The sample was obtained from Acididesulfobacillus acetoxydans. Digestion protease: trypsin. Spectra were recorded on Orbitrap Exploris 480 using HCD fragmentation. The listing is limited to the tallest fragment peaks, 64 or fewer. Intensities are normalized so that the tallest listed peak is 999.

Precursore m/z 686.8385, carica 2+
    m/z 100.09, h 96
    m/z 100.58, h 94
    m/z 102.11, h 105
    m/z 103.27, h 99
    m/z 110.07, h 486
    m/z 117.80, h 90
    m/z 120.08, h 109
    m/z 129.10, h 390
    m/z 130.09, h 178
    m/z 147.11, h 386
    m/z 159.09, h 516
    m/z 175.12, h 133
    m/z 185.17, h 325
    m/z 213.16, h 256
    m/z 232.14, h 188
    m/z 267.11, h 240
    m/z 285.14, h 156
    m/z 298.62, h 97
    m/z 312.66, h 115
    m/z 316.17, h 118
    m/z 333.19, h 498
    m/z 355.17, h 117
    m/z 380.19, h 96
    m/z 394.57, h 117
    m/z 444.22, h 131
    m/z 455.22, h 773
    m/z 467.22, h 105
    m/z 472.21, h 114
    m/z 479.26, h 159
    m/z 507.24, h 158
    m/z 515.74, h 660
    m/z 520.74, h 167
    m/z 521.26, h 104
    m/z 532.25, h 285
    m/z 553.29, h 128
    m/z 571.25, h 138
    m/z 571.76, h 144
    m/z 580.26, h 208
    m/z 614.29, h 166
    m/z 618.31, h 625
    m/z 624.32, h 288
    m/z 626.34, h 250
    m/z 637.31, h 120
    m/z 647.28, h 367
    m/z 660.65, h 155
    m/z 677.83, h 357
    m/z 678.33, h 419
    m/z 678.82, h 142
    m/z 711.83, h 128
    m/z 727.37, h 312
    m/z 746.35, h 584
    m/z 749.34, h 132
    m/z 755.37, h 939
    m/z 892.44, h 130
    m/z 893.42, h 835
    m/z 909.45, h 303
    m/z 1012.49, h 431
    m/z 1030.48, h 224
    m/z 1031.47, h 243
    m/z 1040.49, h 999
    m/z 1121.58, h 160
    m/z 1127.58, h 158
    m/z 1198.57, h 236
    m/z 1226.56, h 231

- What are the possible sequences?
  RTSHAAMPGMWK
ID confidence: high

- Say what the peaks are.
  110.07 = immonium H | 129.10 = y1-H2O | 130.09 = y1-NH3 | 147.11 = y1 | 159.09 = immonium W | 312.66 = b6(2+) | 316.17 = y2-NH3 | 333.19 = y2 | 455.22 = b9(2+) | 472.21 = int PGMW | 520.74 = b10(2+) | 521.26 = y4 | 553.29 = b5 | 618.31 = y5 | 624.32 = b6 | 677.83 = precursor-H2O(2+) | 678.33 = precursor-NH3(2+) | 727.37 = a7 | 755.37 = b7 | 909.45 = b9 | 1012.49 = a10 | 1040.49 = b10 | 1198.57 = a11 | 1226.56 = b11